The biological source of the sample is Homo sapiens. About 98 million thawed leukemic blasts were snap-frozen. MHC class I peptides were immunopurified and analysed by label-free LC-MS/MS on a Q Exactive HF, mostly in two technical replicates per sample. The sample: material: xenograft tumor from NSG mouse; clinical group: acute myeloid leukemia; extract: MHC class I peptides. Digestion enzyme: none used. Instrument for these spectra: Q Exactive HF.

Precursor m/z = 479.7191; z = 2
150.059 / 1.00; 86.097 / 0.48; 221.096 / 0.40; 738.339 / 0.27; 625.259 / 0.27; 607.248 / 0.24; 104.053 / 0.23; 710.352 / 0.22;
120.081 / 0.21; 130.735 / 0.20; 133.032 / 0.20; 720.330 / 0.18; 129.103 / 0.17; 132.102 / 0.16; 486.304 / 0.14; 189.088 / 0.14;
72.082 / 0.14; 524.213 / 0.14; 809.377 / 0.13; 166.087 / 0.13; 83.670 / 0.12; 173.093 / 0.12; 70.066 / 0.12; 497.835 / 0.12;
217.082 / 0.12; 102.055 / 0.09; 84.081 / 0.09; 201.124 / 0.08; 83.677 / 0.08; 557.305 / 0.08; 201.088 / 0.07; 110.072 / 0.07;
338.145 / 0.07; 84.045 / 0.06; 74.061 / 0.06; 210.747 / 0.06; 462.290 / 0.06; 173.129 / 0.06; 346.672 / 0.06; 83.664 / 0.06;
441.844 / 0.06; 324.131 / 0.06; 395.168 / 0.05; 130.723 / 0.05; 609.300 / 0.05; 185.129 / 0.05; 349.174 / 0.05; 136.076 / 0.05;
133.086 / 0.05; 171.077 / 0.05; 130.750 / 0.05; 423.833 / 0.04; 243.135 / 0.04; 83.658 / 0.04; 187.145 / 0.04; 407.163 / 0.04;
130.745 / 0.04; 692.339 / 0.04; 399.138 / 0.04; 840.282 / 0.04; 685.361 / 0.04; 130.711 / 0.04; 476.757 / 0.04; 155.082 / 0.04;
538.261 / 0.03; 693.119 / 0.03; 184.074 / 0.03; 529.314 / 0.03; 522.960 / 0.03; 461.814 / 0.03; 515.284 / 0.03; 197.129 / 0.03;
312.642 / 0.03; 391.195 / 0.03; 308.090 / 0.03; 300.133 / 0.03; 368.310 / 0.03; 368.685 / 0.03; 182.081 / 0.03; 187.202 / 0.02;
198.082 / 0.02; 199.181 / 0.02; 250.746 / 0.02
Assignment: AEHGETLAM (0.99)
Formula: C39H63N11O15S
Calculated mass: 957.4226 Da
Precursor error: +1.1 ppm
Intensity explained: 51%
Bond coverage: 7 of 8
Neutral mass: 957.424 Da
Peak identities: 74.061 = imm. T, 84.045 = imm. E-H2O, 86.097 = imm. L/I, 102.055 = imm. E, 104.053 = imm. M, 110.072 = imm. H, 150.059 = y1, 173.093 = a2, 185.129 = int. LA, 201.088 = b2, 221.096 = y2, 324.131 = int. EHG, 338.145 = b3, 395.168 = b4, 524.213 = b5, 607.248 = b6-H2O, 625.259 = b6, 710.352 = a7, 720.330 = b7-H2O, 738.339 = b7, 809.377 = b8